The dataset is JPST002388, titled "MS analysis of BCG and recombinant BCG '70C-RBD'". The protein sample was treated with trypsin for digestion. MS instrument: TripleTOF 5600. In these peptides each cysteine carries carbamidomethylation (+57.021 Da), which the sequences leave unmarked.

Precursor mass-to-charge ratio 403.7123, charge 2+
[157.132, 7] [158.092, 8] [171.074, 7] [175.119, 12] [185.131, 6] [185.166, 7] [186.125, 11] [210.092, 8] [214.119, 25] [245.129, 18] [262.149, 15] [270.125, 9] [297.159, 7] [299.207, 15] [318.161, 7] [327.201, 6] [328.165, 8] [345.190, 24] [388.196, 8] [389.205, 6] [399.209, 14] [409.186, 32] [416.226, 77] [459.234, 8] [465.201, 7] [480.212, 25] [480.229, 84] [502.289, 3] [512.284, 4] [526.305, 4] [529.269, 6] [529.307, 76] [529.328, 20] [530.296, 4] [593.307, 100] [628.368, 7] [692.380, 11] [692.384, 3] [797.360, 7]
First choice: GGVLAM[+15.9949]SR
Confidence: confident, 99%
Formula: C32H59N11O11S
Precursor mass error: -2.0 ppm
Backbone bonds with an ion: 6 of 7
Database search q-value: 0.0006
Observed mass: 805.410 Da
Order not fixed by the main ion series: none
Assigned peaks: y1+ at 175.119, y2+ at 262.149, y3+ at 409.186, y4+ at 480.229, y5+ at 593.307, y5++ at 297.159, y6+ at 692.380, b3+ at 214.119, b4+ at 327.201, y1-NH3+ at 158.092, y2-NH3+ at 245.129, y3-CH4SO+ at 345.190, y4-CH4SO+ at 416.226, y5-CH4SO+ at 529.307, a3+ at 186.125, a4+ at 299.207